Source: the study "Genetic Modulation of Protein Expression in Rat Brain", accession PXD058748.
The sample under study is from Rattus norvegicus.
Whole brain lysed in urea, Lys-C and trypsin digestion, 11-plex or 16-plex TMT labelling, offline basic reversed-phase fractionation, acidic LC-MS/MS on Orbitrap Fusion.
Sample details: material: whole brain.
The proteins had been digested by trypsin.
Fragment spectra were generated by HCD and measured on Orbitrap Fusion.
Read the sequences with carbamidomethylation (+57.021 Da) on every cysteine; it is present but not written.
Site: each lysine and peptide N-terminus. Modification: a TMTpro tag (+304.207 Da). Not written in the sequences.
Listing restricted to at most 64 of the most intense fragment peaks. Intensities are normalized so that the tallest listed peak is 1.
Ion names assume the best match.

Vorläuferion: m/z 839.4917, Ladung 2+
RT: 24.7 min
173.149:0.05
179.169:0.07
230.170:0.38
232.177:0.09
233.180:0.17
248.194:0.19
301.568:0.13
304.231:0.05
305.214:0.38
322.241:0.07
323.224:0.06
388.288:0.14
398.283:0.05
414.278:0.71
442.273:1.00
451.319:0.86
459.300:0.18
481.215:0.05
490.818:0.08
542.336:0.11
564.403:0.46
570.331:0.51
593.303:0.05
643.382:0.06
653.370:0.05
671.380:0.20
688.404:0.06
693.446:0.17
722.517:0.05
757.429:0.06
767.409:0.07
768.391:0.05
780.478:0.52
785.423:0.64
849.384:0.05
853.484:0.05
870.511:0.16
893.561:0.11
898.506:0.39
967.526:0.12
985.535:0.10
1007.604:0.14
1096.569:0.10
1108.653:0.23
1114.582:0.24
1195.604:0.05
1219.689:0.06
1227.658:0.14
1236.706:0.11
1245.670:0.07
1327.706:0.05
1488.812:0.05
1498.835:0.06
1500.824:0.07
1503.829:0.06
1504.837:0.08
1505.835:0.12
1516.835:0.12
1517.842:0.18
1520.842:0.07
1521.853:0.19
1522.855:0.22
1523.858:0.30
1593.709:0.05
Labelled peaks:
m/z 442.273: b1
m/z 451.319: y1
m/z 414.278: a1
m/z 785.423: b4
m/z 780.478: y4
m/z 570.331: b2
m/z 564.403: y2
m/z 898.506: b5
m/z 305.214: whole tag
m/z 1114.582: b7
m/z 1108.653: y7
m/z 671.380: b3
m/z 693.446: y3
m/z 870.511: a5
m/z 1007.604: y6
m/z 1227.658: b8
m/z 967.526: b6-H2O
m/z 893.561: y5
m/z 1236.706: y8
m/z 542.336: a2
m/z 1096.569: b7-H2O
m/z 985.535: b6
m/z 767.409: b4-H2O
m/z 1219.689: y8-NH3
m/z 757.429: a4
m/z 643.382: a3
m/z 768.391: b4-NH3
m/z 653.370: b3-H2O
Match: HQTNISELK
Certainty: 99%
Mods: only the fixed ones
Chemical formula: C61[13C]14H126N16[15N]4O22
Calculated monoisotopic mass: 1676.9707 Da
Explained intensity: 67%
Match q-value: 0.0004
Precursor neutral mass: 1676.969 Da